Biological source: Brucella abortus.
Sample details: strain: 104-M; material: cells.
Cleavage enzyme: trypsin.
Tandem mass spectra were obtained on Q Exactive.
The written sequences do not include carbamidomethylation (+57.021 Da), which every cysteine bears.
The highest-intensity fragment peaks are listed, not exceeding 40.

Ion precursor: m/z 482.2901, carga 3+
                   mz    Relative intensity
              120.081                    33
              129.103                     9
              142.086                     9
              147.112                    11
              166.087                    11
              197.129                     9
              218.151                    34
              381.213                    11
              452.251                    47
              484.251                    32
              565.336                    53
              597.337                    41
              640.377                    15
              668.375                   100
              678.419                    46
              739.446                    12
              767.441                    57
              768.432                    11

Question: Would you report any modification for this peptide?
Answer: None to report.

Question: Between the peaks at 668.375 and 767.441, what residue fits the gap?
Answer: The match is valine (V): gap 99.066, residue mass 99.068.

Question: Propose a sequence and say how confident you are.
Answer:
#1 TRPELAVLLAYAK: 0.99

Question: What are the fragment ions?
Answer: y1 147.11, y2 218.15, y3 381.21, y4 452.25, y5 565.34, y6 678.42, b4 484.25, b5 597.34, b6 668.38, b7 767.44, y1-H2O 129.10, a6 640.38, a7 739.45